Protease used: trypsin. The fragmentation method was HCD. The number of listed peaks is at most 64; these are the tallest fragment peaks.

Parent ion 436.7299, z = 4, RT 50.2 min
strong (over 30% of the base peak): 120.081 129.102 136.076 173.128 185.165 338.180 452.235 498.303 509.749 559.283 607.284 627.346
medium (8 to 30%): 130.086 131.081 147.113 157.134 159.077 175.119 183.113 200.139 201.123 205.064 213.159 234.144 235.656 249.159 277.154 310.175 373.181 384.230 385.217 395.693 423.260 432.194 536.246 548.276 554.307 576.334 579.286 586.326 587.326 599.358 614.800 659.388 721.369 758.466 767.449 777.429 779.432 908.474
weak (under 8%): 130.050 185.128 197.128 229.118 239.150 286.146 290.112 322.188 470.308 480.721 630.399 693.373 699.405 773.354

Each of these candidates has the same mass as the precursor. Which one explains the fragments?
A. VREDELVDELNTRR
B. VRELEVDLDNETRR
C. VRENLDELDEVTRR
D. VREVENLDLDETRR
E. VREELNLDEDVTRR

Selected: B, VRELEVDLDNETRR. For the b and y ions, the match counts are 4 for A, 9 for B, 3 for C, 2 for D and 5 for E.

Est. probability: 99%
Annotation: {"175.119": "y1", "338.180": "y5^2+", "395.693": "y6^2+", "452.235": "y7^2+", "509.749": "y8^2+", "559.283": "y9^2+", "385.217": "b3", "498.303": "b4", "627.346": "b5", "773.354": "y6-NH3", "614.800": "y10-H2O^2+", "239.150": "b2-NH3", "120.081": "b2-NH3^2+", "470.308": "a4"}
Likely interfering peptide: RESYAIYIYK, 3+, precursor 435.90. Ions: y1 147.113, y2 310.175, b3 373.181, y3 423.260, b4 536.246, y4 586.326, b5 607.284, y5 699.405